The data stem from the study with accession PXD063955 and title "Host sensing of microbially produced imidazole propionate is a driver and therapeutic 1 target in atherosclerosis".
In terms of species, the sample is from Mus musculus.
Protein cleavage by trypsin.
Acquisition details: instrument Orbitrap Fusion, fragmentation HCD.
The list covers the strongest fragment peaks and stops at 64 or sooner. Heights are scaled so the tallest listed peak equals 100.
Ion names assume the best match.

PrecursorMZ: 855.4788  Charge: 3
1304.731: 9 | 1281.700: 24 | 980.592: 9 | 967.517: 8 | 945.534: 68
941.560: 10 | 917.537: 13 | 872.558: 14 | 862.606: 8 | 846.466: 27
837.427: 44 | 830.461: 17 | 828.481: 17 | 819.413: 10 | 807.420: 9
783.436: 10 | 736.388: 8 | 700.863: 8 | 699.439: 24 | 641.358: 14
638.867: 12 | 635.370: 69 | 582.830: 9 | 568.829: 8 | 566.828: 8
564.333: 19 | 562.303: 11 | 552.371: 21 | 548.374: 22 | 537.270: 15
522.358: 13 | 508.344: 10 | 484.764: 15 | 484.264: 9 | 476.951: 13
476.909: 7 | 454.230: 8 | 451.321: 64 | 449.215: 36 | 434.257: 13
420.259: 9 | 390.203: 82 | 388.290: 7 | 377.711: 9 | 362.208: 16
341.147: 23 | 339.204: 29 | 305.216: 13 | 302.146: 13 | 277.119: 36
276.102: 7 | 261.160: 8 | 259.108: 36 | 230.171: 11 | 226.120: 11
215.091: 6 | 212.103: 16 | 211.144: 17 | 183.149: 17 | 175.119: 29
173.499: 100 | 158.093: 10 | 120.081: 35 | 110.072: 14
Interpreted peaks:
y_1 +K(+304.21): 451.321
y_2 +T: 552.371
y_3 +F: 699.439
y_4 +E: 828.481
y_5 +L: 941.560
y_8 +PQD: 1281.700
y_8(2+): 641.358
b_3 +(+304.21)-TSA: 564.333
b_4 +A: 635.370
b_7 +PGG: 846.466
b_8 +V: 945.534
a_8: 917.537
int PGG: 212.103
int APG: 226.120
int PLQ: 339.204
int PQD: 341.147
int LEF: 390.203
int PQDL: 454.230
Imm-F: 120.081
whole tag: 305.216
Proposed peptides:
1) (+304.21)-TSAAPGGVPLQPQDLEFTK(+304.21) (high)
Mods: a TMTpro tag on the N-terminus and a TMTpro tag on K19 | Theoretical neutral mass: 2563.4143 Da | Precursor mass error: +0.1 ppm | Intensity explained: 46% | Bonds covered: 10 of 18 | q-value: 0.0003 | Protein match: Cytochrome b-c1 complex subunit 2, mitochondrial (Uqcrc2, Q9DB77) | Protein's organism: Mus musculus | Neutral mass: 2563.415 Da | Order not fixed by the main ion series: T1-A3, P5-G7, P9-Q11, P12-D14